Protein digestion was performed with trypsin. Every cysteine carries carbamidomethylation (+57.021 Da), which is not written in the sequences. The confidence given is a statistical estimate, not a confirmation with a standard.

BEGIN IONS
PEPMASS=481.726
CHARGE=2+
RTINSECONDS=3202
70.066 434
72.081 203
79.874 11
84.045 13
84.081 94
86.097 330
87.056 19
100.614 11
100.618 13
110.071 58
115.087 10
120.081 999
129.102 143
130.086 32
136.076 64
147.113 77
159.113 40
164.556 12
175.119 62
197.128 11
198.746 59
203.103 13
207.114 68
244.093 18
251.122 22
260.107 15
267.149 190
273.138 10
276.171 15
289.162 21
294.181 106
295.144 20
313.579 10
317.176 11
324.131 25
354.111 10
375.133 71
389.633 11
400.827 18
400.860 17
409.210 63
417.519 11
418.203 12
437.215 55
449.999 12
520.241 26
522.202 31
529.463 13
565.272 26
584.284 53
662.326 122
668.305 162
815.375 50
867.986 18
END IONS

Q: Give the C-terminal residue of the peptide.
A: Lysine (K)

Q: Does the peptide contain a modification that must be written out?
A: None.

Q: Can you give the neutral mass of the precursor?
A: By the relation M = (m/z − 1.00728) × 2, M is 961.437 Da.

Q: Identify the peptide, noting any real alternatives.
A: FFMQDFK
Conf.: confident

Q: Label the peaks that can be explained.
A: 84.045 Q-NH3 immonium, 84.081 K-NH3 immonium, 120.081 F immonium, 129.102 y1-H2O, 130.086 y1-NH3, 147.113 y1, 244.093 QD internal, 260.107 MQ internal, 267.149 a2, 276.171 y2-H2O, 294.181 y2, 295.144 b2, 375.133 MQD internal, 409.210 y3, 520.241 y4-NH3, 522.202 FMQD internal, 668.305 y5, 815.375 y6